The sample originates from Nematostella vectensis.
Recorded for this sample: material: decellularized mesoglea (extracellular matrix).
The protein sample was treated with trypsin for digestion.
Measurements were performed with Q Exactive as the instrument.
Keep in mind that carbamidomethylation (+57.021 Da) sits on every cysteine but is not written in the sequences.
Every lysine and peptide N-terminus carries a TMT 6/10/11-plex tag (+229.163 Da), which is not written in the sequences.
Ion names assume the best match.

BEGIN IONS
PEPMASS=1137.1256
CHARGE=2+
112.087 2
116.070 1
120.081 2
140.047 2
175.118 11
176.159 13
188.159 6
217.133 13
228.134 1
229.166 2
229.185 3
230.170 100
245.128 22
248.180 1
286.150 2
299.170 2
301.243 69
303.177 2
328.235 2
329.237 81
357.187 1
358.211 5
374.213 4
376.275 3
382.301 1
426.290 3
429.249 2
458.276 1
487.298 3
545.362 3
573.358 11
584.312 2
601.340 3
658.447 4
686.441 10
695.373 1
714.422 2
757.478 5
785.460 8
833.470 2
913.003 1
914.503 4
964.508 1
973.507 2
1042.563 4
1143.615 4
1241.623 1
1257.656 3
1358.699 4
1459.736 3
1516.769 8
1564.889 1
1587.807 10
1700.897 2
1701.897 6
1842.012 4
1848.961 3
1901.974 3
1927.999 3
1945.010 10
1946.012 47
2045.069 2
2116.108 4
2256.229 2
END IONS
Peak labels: 230.170 tag ion; 329.237 b1; 301.243 a1; 245.128 internal-PF; 217.133 internal-PF-CO; 175.118 y1; 573.358 b3; 1945.010 y18; 686.441 b4; 1587.807 y15; 785.460 y7; 1516.769 y14; 358.211 internal-PFI; 757.478 b5; 374.213 y3; 658.447 a4; 1042.563 y9; 914.503 y8; 1358.699 y12; 1143.615 y10; 545.362 a3; 601.340 y5; 426.290 b2; 1257.656 y11; 1927.999 y18-NH3; 487.298 y4; 1459.736 y13; 120.081 imm(F); 303.177 y2; 714.422 y6; 1700.897 y16; 584.312 y5-NH3; 429.249 internal-PFIA; 286.150 y2-NH3; 299.170 internal-ALN; 112.087 imm(R-NH3); 357.187 y3-NH3; 228.134 internal-LN
Proposed peptide: VPFIAGTTNTQEALNLAQR
Probability: 0.99
Modified residues: only the fixed ones | Formula: C97[13C]4H166N27[15N]O31 | Monoisotopic mass: 2272.2378 Da | Protein: VWFA domain-containing protein (NEMVEDRAFT_v1g196234, A7RF20) | Location: 130-148 | Taxon: Nematostella vectensis | Neutral mass: 2272.237 Da